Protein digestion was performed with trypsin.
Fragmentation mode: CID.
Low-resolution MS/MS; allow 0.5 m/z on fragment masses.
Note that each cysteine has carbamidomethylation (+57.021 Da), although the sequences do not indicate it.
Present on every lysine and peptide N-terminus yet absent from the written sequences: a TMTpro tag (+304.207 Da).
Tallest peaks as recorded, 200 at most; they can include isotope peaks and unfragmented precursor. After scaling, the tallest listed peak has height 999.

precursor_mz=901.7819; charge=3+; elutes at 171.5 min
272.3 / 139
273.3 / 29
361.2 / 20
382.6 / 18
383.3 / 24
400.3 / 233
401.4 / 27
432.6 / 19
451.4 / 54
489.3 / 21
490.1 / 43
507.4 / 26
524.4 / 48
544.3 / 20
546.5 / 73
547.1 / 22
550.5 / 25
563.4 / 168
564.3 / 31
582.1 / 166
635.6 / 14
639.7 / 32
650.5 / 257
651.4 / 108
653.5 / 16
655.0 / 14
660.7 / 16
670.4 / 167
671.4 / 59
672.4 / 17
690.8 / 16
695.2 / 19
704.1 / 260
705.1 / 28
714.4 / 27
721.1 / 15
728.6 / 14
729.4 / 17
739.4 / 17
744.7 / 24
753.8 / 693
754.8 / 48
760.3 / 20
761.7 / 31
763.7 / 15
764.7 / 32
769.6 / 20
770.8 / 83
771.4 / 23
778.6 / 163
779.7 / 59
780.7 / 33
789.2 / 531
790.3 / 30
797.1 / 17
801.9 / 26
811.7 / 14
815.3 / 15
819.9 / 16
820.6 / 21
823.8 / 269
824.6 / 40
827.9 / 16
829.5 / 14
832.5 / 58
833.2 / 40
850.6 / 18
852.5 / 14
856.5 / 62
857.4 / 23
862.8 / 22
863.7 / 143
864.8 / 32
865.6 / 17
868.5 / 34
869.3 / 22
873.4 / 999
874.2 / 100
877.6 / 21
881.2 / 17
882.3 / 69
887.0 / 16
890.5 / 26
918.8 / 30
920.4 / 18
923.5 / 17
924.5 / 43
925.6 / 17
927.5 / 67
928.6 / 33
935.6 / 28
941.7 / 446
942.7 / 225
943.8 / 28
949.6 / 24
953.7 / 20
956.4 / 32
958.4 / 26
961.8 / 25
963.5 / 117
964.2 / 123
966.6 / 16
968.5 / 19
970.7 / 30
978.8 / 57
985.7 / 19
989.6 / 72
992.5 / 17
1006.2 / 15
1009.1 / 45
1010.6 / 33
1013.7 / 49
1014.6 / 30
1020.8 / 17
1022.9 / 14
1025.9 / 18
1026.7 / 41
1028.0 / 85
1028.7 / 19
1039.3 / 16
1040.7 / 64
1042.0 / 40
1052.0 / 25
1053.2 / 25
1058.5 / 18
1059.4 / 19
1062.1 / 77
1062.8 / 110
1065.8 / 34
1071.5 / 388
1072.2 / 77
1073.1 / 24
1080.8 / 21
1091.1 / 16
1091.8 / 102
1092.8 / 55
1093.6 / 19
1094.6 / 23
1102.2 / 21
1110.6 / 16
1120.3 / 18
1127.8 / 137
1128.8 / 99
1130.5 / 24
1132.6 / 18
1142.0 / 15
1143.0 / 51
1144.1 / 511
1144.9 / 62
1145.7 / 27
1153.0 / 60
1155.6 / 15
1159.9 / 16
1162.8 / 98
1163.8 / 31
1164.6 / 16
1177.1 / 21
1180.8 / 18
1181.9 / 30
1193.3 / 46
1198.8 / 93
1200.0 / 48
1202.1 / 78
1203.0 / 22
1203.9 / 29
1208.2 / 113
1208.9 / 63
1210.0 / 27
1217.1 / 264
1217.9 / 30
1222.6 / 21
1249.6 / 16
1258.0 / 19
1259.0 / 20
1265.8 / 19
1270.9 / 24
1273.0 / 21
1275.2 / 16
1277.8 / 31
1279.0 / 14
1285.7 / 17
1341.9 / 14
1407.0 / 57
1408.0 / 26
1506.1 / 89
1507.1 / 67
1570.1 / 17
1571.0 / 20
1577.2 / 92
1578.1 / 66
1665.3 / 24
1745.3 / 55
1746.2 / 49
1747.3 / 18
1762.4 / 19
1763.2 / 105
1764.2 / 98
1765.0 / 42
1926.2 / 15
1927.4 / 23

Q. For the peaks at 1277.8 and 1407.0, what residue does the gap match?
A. Observed 129.2, residue mass 129.0, matched to glutamate (E).

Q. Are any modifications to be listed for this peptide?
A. No modifications to list.

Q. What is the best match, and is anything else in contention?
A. GCELVDLADEVASVYQSYQPR (confidence 99%)

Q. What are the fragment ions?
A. 272.3 (y2), 400.3 (y3), 563.4 (y4), 650.5 (y5), 778.6 (y6), 941.7 (y7), 1040.7 (y8), 1127.8 (y9), 1198.8 (y10), 970.7 (y17(2+)), 764.7 (b4), 1162.8 (b8), 582.1 (b8(2+)), 1277.8 (b9), 1407.0 (b10), 704.1 (b10(2+)), 1506.1 (b11), 753.8 (b11(2+)), 1577.2 (b12), 789.2 (b12(2+)), 1763.2 (b14), 963.5 (b15(2+)), 1071.5 (b17(2+)), 823.8 (b13-H2O(2+)), 873.4 (b14-H2O(2+)), 863.7 (y15(2+) or b5), 1091.8 (y19(2+) or b7), 401.4 (y3+i), 564.3 (y4+i), 779.7 (y6+i), 942.7 (y7+i), 1128.8 (y9+i), 1163.8 (b8+i), 1200.0 (y10+i), 1279.0 (b9+i), 1408.0 (b10+i), 1507.1 (b11+i), 1578.1 (b12+i), 1764.2 (b14+i)